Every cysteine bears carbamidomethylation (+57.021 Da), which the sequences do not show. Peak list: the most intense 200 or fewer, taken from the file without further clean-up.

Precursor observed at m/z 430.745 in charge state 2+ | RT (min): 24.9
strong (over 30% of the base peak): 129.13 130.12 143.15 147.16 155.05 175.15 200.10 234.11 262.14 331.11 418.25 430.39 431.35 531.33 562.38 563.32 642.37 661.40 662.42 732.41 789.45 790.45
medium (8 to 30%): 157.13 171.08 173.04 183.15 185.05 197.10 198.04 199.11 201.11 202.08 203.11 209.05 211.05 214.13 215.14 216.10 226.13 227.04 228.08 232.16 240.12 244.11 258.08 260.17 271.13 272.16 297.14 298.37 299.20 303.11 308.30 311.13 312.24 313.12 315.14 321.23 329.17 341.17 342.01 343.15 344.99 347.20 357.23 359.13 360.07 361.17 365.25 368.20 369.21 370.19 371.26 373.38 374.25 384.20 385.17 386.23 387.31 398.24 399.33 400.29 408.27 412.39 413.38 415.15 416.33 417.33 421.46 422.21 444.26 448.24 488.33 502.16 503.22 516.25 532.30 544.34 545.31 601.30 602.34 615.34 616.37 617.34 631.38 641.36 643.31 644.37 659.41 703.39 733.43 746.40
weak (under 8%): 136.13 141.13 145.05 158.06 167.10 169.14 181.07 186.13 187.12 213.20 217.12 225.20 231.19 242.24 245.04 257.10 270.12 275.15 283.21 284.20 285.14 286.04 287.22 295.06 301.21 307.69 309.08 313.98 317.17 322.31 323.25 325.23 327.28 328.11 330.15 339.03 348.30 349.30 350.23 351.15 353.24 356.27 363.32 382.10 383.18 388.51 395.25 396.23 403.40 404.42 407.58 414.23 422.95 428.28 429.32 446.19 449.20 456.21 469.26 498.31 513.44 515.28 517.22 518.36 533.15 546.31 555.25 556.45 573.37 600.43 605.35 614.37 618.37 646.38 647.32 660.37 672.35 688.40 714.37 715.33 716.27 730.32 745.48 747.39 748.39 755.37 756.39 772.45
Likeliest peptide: AGAVNTLSK, 99%
Modified residues: none | Molecular formula: C36H65N11O13 | Stretches of unproven order: none
Peak identities: 147.16 [y1 +K]; 234.11 [y2 +S]; 347.20 [y3 +L]; 448.24 [y4 +T]; 562.38 [y5 +N]; 661.40 [y6 +V]; 331.11 [y6++]; 732.41 [y7 +A]; 789.45 [y8 +G]; 129.13 [b2 +AG]; 200.10 [b3 +A]; 299.20 [b4 +V]; 772.45 [y8-NH3]; 449.20 [y4 13C]; 563.32 [y5 13C]; 662.42 [y6 13C]; 733.43 [y7 13C]; 790.45 [y8 13C]

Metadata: The enzyme used for digestion was trypsin. These are HCD spectra acquired on Orbitrap Fusion. Low-resolution MS/MS; allow 0.5 m/z on fragment masses.